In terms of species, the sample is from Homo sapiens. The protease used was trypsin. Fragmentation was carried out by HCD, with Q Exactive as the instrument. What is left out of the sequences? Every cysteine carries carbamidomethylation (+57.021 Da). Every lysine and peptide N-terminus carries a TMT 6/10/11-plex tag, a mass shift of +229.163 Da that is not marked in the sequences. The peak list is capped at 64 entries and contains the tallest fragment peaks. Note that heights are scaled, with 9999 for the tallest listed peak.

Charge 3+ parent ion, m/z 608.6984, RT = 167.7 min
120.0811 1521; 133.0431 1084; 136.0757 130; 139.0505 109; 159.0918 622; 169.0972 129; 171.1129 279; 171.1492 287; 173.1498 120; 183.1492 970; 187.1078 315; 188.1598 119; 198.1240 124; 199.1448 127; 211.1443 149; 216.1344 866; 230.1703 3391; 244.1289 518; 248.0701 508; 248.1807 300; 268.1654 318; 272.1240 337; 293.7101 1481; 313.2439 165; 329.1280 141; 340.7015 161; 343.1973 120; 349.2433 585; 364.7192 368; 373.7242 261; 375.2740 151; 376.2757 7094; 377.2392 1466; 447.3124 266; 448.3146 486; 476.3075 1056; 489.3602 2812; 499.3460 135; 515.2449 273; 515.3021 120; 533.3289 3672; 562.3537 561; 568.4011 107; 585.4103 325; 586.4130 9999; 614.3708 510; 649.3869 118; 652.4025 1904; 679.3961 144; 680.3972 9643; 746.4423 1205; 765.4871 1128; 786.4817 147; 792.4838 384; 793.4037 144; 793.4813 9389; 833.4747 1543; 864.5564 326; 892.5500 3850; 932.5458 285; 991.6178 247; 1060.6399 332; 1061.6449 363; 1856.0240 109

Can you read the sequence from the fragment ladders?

The uncharged mass of the precursor at m/z 608.6984 (3+) is 1823.073 Da.

y ladder as read from the C-terminus, with water plus a proton (19.018) as the base:
y1 376.2757: +357.2579 = K(+229.16)
y2 489.3602: +113.0845 = L/I
y3 586.4130: +97.0528 = P
y4 746.4423: +160.0293 = C(+57.02)
y5 833.4747: +87.0324 = S
y6 932.5458: +99.0711 = V
From the last y ion to the intact peptide (MH+): 891.53 = residues left unassigned

b series | from N-terminus | start H+ (1.007):
b1 377.2392: +376.2319 = F with the terminal +229.16
b2 476.3075: +99.0683 = V
b3 533.3289: +57.0214 = G
b4 680.3972: +147.0683 = F
b5 793.4813: +113.0841 = L/I
b6 892.5500: +99.0687 = V
b7 991.6178: +99.0678 = V

Peptide match FVGFIVVSCPLK; calc. mass 1823.078 Da. These steps cannot tell L from I.

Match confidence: firm, 99%
Explained peaks: 376.2757 is y1 | 489.3602 is y2 | 586.4130 is y3 | 293.7101 is y3^2 | 746.4423 is y4 | 373.7242 is y4^2 | 833.4747 is y5 | 932.5458 is y6 | 377.2392 is b1 | 476.3075 is b2 | 533.3289 is b3 | 680.3972 is b4 | 793.4813 is b5 | 892.5500 is b6 | 991.6178 is b7 | 568.4011 is y3-H2O | 1060.6399 is b8-H2O | 349.2433 is a1 | 448.3146 is a2 | 652.4025 is a4 | 765.4871 is a5 | 864.5564 is a6 | 169.0972 is int VS-H2O | 171.1492 is int VV-CO | 183.1492 is int PL-CO | 187.1078 is int VS | 199.1448 is int VV | 211.1443 is int PL | 248.0701 is int SC | 120.0811 is imm(F) | 133.0431 is imm(C(cam)) | 230.1703 is tag ion | 1061.6449 is b8-H2O 13C